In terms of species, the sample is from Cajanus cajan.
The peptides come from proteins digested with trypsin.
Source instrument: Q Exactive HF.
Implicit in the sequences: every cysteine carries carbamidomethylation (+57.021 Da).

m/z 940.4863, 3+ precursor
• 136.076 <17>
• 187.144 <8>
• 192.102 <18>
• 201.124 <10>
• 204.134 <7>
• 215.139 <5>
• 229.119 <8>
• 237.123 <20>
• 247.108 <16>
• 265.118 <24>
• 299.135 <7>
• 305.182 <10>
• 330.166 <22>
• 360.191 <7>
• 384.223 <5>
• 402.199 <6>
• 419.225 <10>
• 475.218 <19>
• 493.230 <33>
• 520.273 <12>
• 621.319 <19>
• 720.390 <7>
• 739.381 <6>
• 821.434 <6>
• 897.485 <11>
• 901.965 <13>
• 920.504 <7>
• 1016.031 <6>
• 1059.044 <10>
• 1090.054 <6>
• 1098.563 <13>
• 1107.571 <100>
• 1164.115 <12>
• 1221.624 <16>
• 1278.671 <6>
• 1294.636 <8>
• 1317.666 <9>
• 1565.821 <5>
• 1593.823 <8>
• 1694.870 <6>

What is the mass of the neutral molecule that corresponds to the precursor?
Evaluating 3 × (m/z − 1.00728) gives 2818.437 Da.

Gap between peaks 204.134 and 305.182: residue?
The spacing comes out at 101.048. That corresponds to threonine (T), residue mass 101.048.

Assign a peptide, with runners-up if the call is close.
1. YTIDLPSNISEIRPGQDVTVTTNTGK (99%)

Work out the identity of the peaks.
y21 2+	1107.571
b4	493.230
b2	265.118
internal TID	330.166
a2	237.123
y6	621.319
b4-H2O	475.218
Imm-Y	136.076
y23 2+	1221.624
b2-H2O	247.108
y17 2+	901.965
y21-H2O 2+	1098.563
y22 2+	1164.115
y5	520.273
y20 2+	1059.044
y3	305.182
y4	419.225
internal IS	201.124
y13	1317.666
internal ID	229.119
internal TI-CO	187.144
b3-H2O	360.191
internal PSN	299.135
y9	920.504
y2	204.134
y7	720.390
y4-NH3	402.199
y8	821.434
internal TI	215.139

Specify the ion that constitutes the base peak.
At m/z 1107.571 the ion is y21 2+, which denotes the last 21 residues (PSNISEIRPGQDVTVTTNTGK), charge 2+.

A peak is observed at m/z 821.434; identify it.
The signal at m/z 821.434 is annotated y8: the last 8 residues (TVTTNTGK), charge 1+.